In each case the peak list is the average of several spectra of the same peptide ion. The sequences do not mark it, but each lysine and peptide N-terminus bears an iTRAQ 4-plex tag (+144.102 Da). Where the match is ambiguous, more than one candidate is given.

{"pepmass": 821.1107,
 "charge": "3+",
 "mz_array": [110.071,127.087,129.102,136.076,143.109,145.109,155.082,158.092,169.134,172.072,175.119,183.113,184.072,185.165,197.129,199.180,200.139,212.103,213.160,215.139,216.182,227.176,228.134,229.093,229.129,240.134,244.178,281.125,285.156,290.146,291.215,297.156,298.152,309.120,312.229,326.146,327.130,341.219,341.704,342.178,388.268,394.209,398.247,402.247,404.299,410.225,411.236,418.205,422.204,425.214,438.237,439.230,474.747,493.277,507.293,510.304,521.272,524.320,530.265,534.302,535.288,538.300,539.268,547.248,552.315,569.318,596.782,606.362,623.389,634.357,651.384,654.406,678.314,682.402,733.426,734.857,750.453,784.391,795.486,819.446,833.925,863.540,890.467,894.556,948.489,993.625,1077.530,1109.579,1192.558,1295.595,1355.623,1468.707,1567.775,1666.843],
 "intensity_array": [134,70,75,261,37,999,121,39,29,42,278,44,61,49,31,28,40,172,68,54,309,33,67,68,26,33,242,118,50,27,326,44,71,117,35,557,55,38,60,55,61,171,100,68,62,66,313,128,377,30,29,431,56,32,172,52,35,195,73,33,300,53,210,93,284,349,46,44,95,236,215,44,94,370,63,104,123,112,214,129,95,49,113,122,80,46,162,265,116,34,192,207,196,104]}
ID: VPGGNILVVLYDEEKEQDR
Certainty: firm
Modified residues: only the fixed ones
Protein: Profilin (Pfn, Q8I2J4)
Position in protein: 134-152
Species: Plasmodium falciparum
Stretches of unproven order: P2-N5
Interpreted peaks: int(PG-CO) = 127.087; imm Y = 136.076; cleaved tag = 145.109; int(PG) = 155.082; y1-NH3 = 158.092; int(GN) = 172.072; y1 = 175.119; int(LV-CO) = 185.165; int(IL-CO) = 199.180; int(NI-CO) = 200.139; int(PGG) = 212.103; int(LV) = 213.160; a1 = 216.182; int(IL) = 227.176; int(NI) = 228.134; int(GGN) = 229.093; b1 = 244.178; int(GNI) = 285.156; y2 = 290.146; int(LVV) = 312.229; int(PGGN) = 326.146; int(NIL) = 341.219; int(GGNI) = 342.178; int(GNIL) = 398.247; int(EK) = 402.247; y5^2+ = 410.225; y3 = 418.205; int(PGGNI) = 439.230; y6^2+ = 474.747; y7-H2O^2+ = 530.265; y7^2+ = 539.268; y4 = 547.248; int(PGGNIL) = 552.315; b5 = 569.318; y8^2+ = 596.782; a6 = 654.406; y9^2+ = 678.314; b6 = 682.402; y10^2+ = 734.857; y11^2+ = 784.391; b7 = 795.486; y5 = 819.446; y12^2+ = 833.925; y13^2+ = 890.467; b8 = 894.556; y6 = 948.489; b9 = 993.625; y7 = 1077.530; y18^2+ = 1109.579; y8 = 1192.558; y9 = 1355.623; y10 = 1468.707; y11 = 1567.775; y12 = 1666.843

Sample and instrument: Source organism: Plasmodium falciparum. Acquired with HCD fragmentation.